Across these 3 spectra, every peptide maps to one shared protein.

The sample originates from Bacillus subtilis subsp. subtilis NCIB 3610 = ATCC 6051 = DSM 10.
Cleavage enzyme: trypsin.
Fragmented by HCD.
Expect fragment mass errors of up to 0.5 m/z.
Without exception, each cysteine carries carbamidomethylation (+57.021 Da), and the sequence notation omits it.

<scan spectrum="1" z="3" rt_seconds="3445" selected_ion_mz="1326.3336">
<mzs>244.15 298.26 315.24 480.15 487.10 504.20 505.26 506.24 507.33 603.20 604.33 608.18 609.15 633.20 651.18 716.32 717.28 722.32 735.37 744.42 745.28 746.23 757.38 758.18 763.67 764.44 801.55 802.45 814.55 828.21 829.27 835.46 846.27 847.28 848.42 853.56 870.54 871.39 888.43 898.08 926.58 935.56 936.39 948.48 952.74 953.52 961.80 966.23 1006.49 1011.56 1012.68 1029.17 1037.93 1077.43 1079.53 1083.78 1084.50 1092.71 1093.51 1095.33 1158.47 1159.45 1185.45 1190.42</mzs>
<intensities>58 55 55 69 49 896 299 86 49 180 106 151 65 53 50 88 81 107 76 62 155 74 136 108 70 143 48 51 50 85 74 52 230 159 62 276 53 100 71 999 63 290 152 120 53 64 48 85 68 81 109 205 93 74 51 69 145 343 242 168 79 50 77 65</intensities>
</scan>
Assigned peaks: b4 (480.15); y4 (504.20); y4 iso1 (505.26); y5 (603.20); b5 (608.18); b5 iso1 (609.15); y6 (716.32); y13++ (735.37); b6 (745.28); b6 iso1 (746.23); b13++ (757.38); b7-H2O (828.21); y7-H2O (835.46); b7 (846.27); b7 iso1 (847.28); b15++ (871.39); b16++ (935.56); y9 (1011.56); b18++ (1092.71); y10 (1158.47); y10 iso1 (1159.45); b10 (1185.45)
Possible sequences: {"VNEHQHTPEIEQALNEWQPGLGPITFSAHLVPMTR": "99%"}

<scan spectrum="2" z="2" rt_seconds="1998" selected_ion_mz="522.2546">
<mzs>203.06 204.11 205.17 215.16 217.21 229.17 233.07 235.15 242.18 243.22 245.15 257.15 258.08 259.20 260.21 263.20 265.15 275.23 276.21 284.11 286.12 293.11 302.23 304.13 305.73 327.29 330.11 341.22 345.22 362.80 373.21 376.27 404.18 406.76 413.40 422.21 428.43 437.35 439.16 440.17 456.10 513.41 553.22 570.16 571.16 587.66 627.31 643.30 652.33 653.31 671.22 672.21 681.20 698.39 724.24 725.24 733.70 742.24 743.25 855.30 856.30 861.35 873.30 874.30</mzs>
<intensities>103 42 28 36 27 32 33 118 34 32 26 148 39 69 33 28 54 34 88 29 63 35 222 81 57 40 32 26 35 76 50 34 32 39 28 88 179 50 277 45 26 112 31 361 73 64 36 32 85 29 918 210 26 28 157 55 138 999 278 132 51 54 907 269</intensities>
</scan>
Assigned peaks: y2 (276.21); b3-H2O (284.11); b3 (302.23); b4 (373.21); y3-NH3 (422.21); y3 (439.16); y3 iso1 (440.17); b5-H2O (456.10); parent-H2O++ (513.41); y4-NH3 (553.22); y4 (570.16); y4 iso1 (571.16); y5 (671.22); y5 iso1 (672.21); y6-H2O (724.24); y6 (742.24); y6 iso1 (743.25); y7-H2O (855.30); y7 (873.30); y7 iso1 (874.30)
Possible sequences: {"GIMATMYTR": "99%"}

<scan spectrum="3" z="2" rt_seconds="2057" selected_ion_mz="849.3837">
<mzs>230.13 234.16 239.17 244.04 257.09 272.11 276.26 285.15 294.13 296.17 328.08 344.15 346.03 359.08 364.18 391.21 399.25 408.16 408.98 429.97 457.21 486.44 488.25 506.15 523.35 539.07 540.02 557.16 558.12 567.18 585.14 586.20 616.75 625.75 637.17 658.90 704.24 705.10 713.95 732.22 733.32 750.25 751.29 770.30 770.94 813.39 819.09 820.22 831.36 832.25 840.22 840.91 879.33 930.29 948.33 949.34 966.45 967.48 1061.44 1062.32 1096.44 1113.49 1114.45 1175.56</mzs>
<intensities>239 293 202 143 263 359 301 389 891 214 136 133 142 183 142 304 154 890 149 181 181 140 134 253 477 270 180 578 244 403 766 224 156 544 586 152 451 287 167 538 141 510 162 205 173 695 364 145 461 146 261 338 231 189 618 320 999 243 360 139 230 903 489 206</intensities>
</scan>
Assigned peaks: b3-H2O (272.11); y2 (294.13); y3 (408.16); y3 iso1 (408.98); y4-NH3 (506.15); y4 (523.35); y9++ or a6 (557.16); b6-H2O (567.18); b6 (585.14); b6 iso1 (586.20); y10++ (625.75); y5 (637.17); b7 (732.22); y6 (750.25); y6 iso1 (751.29); y13++ (770.30); parent-H2O++ (840.22); y7 (879.33); b9-H2O (930.29); b9 (948.33); b9 iso1 (949.34); y8 (966.45); y8 iso1 (967.48); b10 (1061.44); b10 iso1 (1062.32); y9-NH3 (1096.44); y9 (1113.49); y9 iso1 (1114.45); b11 (1175.56)
Possible sequences: {"ASMGTHFSELNDNFK": "99%"}

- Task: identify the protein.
  N-acetyl-gamma-glutamyl-phosphate reductase (argC, P23715).

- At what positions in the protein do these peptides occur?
  ASMGTHFSELNDNFK (187-201), VNEHQHTPEIEQALNEWQPGLGPITFSAHLVPMTR (205-239), GIMATMYTR (240-248).

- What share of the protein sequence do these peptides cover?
  covered=59; length=345 residues; coverage=17%